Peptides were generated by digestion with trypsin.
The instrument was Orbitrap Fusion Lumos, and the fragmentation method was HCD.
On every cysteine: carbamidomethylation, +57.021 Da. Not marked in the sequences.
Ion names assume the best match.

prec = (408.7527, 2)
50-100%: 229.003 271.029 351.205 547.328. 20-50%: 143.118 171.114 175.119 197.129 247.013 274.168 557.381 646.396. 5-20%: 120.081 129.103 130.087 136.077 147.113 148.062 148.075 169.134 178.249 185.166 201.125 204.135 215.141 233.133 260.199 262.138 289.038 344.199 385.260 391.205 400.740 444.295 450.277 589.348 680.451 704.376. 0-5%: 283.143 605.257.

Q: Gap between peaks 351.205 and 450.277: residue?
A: With a residue mass of 99.068, valine (V) matches the gap of 99.072.

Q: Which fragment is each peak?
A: y1 147.113; y2 204.135; y3 351.205; y4 450.277; y5 547.328; y5++ 274.168; y6 646.396; b2 171.114; y1-H2O 129.103; y1-NH3 130.087; a2 143.118; internal PVF 344.199; immonium F 120.081

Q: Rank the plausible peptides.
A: AVVPVFGK
Confidence: 99%

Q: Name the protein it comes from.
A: Zygote defective protein 9 (zyg-9, G5EEM5), residues 178 to 185.

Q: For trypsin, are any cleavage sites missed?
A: No, none.

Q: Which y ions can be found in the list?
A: y1, y2, y3, y4, y5 and y6.

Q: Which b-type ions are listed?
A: b2.